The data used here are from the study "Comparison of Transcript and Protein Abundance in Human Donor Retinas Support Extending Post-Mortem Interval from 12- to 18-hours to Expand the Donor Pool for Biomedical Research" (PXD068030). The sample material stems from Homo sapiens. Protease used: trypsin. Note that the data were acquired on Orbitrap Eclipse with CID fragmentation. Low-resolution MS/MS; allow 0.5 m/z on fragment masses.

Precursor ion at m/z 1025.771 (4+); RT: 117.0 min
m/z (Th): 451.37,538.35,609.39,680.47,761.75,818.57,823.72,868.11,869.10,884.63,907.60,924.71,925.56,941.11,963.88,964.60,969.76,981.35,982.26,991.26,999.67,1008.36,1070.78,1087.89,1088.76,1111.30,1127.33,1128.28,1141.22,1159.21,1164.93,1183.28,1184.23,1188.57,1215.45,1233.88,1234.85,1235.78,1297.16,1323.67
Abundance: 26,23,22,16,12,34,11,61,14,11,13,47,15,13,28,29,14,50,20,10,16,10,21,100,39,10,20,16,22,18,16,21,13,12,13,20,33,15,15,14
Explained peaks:
- y1 +K(+304.21), 451.37
- y2 +S, 538.35
- y3 +A, 609.39
- y4 +A, 680.47
- y16^2, 1070.78
- y17^2 +I, 1127.33
- b12^2, 818.57
- b13^2 +V, 868.11
- b14^2 +L, 924.71
- b17^2 +INV, 1087.89
- b15^2 or y6, 981.35
Ranking: {"(+304.21)-FALNNPEM(+15.99)VEGLVLINVNPC(+57.02)AEGWMDWAASK(+304.21)": "90%"}
Modifications: a TMTpro tag on the N-terminus, oxidation on M8, carbamidomethylation on C20 and a TMTpro tag on K31 | Calculated mass: 4099.0503 Da | Explained intensity: 46% | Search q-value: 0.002 | From protein: Protein NDRG1 (NDRG1, Q92597) | Residues: 149-179 | Organism: Homo sapiens | Stretches of unproven order: F1-L12, N16-V17, N18-W27